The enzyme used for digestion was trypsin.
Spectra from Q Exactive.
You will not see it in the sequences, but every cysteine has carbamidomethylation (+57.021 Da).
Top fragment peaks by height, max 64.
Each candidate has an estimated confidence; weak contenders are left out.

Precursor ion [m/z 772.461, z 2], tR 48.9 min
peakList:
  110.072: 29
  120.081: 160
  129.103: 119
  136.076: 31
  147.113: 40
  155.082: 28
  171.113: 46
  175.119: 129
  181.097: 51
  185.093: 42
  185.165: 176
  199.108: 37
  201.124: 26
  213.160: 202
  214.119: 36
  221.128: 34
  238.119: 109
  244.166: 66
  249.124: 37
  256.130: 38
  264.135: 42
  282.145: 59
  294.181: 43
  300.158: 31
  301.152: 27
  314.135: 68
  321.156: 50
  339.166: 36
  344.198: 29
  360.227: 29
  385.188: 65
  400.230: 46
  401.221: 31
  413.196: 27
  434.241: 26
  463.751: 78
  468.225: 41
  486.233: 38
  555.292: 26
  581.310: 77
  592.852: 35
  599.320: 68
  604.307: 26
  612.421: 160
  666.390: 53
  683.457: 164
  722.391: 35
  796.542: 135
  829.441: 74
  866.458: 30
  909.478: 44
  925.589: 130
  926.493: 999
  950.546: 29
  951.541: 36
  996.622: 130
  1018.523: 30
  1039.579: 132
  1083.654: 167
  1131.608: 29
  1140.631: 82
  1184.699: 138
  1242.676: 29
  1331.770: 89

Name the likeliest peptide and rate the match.
VLFTSAELAPIVKR
How sure: 99%

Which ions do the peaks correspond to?
175.119 (y1), 612.421 (y5), 683.457 (y6), 796.542 (y7), 925.589 (y8), 996.622 (y9), 1083.654 (y10), 1184.699 (y11), 592.852 (y11++), 1331.770 (y12), 666.390 (y12++), 213.160 (b2), 360.227 (b3), 185.165 (a2), 120.081 (immonium F)
Likely also present: FGPTTLPPVTEVER/2 at m/z 771.91, with 829.441 (y7), 926.493 (y8), 1039.579 (y9), 1140.631 (y10)